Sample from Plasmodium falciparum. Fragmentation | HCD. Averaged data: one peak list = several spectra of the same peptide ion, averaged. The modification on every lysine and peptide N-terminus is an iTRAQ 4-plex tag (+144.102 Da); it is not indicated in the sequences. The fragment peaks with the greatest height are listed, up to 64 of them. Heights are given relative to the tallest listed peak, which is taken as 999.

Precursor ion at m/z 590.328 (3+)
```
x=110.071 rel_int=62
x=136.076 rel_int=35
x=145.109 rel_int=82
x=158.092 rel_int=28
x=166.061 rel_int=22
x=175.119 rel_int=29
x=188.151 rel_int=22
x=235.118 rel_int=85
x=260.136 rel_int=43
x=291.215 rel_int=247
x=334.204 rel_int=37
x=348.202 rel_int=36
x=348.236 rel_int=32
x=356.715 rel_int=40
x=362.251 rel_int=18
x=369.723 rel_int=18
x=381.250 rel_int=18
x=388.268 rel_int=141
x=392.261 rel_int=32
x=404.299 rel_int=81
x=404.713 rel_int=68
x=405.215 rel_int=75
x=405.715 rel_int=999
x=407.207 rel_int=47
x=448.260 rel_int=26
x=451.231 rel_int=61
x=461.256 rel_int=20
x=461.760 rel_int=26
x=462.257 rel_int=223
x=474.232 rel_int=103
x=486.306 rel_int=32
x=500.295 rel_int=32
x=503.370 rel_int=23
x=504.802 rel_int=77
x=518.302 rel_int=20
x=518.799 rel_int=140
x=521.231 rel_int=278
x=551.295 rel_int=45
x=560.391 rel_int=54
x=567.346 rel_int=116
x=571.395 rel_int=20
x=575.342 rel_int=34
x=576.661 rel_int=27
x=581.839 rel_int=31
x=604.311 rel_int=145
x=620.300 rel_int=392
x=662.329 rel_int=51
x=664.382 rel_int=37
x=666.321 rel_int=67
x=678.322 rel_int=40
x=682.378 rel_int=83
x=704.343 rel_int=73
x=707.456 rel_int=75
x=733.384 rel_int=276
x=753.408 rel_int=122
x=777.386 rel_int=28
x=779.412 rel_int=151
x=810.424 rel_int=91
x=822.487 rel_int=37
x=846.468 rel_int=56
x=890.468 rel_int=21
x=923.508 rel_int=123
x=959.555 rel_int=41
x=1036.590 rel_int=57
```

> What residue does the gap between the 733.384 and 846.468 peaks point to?
For a gap of 113.084, the match is leucine or isoleucine (L/I), with residue mass 113.084.

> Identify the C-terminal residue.
Arginine, symbol R.

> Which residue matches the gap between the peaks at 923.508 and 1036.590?
Observed difference: 113.082. Matching residue: leucine or isoleucine (L/I). Residue mass: 113.084.

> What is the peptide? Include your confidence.
DKYDLIIVDSSGR
Conf.: 99%

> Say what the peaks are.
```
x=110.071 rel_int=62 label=none
x=136.076 rel_int=35 label=Imm-Y
x=145.109 rel_int=82 label=whole tag
x=158.092 rel_int=28 label=y1-NH3
x=166.061 rel_int=22 label=none
x=175.119 rel_int=29 label=y1
x=188.151 rel_int=22 label=none
x=235.118 rel_int=85 label=none
x=260.136 rel_int=43 label=b1
x=291.215 rel_int=247 label=none
x=334.204 rel_int=37 label=none
x=348.202 rel_int=36 label=b3++
x=348.236 rel_int=32 label=none
x=356.715 rel_int=40 label=none
x=362.251 rel_int=18 label=none
x=369.723 rel_int=18 label=none
x=381.250 rel_int=18 label=none
x=388.268 rel_int=141 label=none
x=392.261 rel_int=32 label=none
x=404.299 rel_int=81 label=none
x=404.713 rel_int=68 label=none
x=405.215 rel_int=75 label=none
x=405.715 rel_int=999 label=b4++
x=407.207 rel_int=47 label=none
x=448.260 rel_int=26 label=none
x=451.231 rel_int=61 label=none
x=461.256 rel_int=20 label=none
x=461.760 rel_int=26 label=none
x=462.257 rel_int=223 label=b5++
x=474.232 rel_int=103 label=none
x=486.306 rel_int=32 label=none
x=500.295 rel_int=32 label=none
x=503.370 rel_int=23 label=none
x=504.802 rel_int=77 label=none
x=518.302 rel_int=20 label=none
x=518.799 rel_int=140 label=b6++
x=521.231 rel_int=278 label=y5
x=551.295 rel_int=45 label=int. KYD
x=560.391 rel_int=54 label=none
x=567.346 rel_int=116 label=none
x=571.395 rel_int=20 label=none
x=575.342 rel_int=34 label=b7++
x=576.661 rel_int=27 label=none
x=581.839 rel_int=31 label=none
x=604.311 rel_int=145 label=none
x=620.300 rel_int=392 label=y6
x=662.329 rel_int=51 label=none
x=664.382 rel_int=37 label=int. KYDL
x=666.321 rel_int=67 label=none
x=678.322 rel_int=40 label=none
x=682.378 rel_int=83 label=none
x=704.343 rel_int=73 label=none
x=707.456 rel_int=75 label=none
x=733.384 rel_int=276 label=y7
x=753.408 rel_int=122 label=none
x=777.386 rel_int=28 label=none
x=779.412 rel_int=151 label=none
x=810.424 rel_int=91 label=b4
x=822.487 rel_int=37 label=none
x=846.468 rel_int=56 label=y8
x=890.468 rel_int=21 label=none
x=923.508 rel_int=123 label=b5
x=959.555 rel_int=41 label=y9
x=1036.590 rel_int=57 label=b6
```

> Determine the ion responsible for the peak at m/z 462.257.
m/z 462.257 is due to b5++, that is, the first 5 residues (DKYDL), charge 2+.

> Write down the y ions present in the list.
y1, y5, y6, y7, y8 and y9.